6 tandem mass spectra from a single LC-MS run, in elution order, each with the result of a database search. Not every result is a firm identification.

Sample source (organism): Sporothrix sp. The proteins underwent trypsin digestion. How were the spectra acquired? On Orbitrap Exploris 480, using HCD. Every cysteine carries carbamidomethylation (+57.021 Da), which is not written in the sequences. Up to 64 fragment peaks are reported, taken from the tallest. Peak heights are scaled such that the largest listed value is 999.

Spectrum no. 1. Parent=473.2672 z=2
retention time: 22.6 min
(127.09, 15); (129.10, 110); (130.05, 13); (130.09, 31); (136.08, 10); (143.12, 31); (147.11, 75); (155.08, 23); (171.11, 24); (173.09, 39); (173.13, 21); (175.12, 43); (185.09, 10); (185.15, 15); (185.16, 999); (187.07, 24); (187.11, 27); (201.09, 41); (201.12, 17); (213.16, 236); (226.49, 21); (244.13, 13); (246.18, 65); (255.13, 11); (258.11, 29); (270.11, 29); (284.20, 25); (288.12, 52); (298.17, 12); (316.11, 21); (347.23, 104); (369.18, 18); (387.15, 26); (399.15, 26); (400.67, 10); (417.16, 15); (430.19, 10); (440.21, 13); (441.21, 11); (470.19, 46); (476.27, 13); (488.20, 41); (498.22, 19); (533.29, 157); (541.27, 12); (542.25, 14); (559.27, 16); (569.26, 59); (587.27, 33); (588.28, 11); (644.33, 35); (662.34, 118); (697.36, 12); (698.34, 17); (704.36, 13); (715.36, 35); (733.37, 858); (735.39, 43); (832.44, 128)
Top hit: LVAEGETVK, probability 0.99
Error: +2.1 ppm
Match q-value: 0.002
Observed mass: 944.520 Da
Annotation: 147.11 = y1, 246.18 = y2, 347.23 = y3, 476.27 = y4, 533.29 = y5, 662.34 = y6, 733.37 = y7, 832.44 = y8, 213.16 = b2, 284.20 = b3, 129.10 = y1-18, 130.09 = y1-17, 644.33 = y6-18, 715.36 = y7-18, 185.16 = a2, 143.12 = VA-28 internal, 171.11 = VA internal, 173.09 = AE-28 internal, 173.13 = TV-28 internal, 187.07 = EG internal, 201.09 = AE internal, 201.12 = TV internal, 258.11 = AEG internal, 270.11 = GET-18 internal, 288.12 = GET internal, 316.11 = EGE internal, 387.15 = AEGE internal, 417.16 = EGET internal

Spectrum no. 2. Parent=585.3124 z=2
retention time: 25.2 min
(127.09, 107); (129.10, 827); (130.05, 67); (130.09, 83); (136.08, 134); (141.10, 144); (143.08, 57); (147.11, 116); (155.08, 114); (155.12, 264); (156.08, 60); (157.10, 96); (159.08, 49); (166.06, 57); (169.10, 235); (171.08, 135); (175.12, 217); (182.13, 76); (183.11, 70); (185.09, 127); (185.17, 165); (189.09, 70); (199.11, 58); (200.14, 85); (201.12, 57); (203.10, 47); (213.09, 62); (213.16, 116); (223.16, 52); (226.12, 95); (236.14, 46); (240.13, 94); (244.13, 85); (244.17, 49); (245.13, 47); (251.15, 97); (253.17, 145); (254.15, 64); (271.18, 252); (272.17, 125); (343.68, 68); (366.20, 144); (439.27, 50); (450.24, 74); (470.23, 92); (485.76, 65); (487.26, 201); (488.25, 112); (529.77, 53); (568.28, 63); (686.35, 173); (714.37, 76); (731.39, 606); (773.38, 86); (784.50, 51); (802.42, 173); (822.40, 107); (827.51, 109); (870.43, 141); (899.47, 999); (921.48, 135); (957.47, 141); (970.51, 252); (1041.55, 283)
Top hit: VISPSPTPSER, probability 0.90
Error: +1.2 ppm
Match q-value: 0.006
Observed mass: 1168.610 Da
Annotation: 175.12 = y1, 488.25 = y4, 686.35 = y6, 343.68 = y6(2+), 773.38 = y7, 870.43 = y8, 957.47 = y9, 213.16 = b2, 470.23 = y4-18, 185.17 = a2

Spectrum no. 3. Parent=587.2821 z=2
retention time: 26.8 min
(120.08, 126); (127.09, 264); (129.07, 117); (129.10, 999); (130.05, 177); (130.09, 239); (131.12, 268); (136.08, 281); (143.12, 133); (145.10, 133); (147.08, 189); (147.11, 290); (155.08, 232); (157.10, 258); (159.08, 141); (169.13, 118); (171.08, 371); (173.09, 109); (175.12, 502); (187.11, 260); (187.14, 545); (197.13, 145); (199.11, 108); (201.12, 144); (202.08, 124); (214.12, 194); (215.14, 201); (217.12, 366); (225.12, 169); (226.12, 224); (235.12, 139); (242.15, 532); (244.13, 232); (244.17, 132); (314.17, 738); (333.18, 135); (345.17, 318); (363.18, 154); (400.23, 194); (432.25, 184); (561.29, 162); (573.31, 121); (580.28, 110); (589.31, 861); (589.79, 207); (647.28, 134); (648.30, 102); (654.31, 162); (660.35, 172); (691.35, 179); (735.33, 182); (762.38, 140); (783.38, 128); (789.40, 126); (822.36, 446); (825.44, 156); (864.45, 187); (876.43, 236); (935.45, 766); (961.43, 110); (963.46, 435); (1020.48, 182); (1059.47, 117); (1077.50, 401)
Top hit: none found
Observed mass: 1172.550 Da

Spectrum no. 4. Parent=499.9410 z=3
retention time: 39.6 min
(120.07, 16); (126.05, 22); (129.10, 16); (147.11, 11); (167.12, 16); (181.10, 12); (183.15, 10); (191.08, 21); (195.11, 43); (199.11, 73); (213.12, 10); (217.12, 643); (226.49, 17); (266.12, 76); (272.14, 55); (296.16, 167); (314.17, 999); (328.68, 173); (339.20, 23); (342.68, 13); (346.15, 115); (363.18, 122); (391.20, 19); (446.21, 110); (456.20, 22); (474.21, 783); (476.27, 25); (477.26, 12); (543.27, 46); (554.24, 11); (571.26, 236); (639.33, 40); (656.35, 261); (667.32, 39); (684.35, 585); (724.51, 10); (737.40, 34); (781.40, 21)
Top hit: not identified
Observed mass: 1496.801 Da

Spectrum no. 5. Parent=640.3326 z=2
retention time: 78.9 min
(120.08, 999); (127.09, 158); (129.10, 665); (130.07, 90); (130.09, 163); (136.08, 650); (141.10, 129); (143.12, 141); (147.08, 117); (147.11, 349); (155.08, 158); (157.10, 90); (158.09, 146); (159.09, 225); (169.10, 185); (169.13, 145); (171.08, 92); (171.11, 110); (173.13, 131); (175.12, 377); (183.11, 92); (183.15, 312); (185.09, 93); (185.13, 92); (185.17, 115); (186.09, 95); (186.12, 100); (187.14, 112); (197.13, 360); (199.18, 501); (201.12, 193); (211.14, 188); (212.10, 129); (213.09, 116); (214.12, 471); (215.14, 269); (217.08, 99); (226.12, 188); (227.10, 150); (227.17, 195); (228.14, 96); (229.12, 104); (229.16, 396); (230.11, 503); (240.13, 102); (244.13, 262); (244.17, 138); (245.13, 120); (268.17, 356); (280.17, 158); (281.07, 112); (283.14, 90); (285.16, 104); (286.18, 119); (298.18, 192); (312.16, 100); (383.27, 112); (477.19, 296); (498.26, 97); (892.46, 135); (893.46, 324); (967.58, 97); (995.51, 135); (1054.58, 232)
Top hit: no confident match
Observed mass: 1278.651 Da

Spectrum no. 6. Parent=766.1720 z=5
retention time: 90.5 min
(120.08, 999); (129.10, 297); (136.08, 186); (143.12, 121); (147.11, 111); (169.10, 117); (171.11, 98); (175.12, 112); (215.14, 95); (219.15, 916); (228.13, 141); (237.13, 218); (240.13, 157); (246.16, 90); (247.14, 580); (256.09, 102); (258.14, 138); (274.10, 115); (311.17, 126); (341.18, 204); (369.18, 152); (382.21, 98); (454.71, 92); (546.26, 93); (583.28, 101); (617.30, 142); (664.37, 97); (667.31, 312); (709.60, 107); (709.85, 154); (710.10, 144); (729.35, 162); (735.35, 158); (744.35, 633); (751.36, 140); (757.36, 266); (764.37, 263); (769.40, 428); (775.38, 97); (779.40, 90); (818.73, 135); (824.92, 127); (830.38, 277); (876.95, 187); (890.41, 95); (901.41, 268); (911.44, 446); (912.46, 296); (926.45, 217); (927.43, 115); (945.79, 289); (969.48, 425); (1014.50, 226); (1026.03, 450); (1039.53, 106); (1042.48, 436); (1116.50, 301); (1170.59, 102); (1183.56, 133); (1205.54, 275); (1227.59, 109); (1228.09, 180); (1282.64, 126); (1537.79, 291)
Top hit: EGSLLEDFTPAVNPPKEIDDAKDTKPEDWVDEAR, probability 0.90
Error: +0.4 ppm
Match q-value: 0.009
Observed mass: 3825.824 Da
Annotation: 175.12 = y1, 246.16 = y2, 775.38 = y6, 890.41 = y7, 1116.50 = y9, 1227.59 = y21(2+), 818.73 = y21(3+), 945.79 = y25(3+), 274.10 = b3, 744.35 = b7, 969.48 = b18(2+), 757.36 = y6-18, 256.09 = b3-18, 369.18 = b4-18, 240.13 = GSL-18 internal, 258.14 = GSL internal, 311.17 = VNP internal, 382.21 = PAVN internal, 120.08 = immonium F, 1228.09 = y21(2+) isotope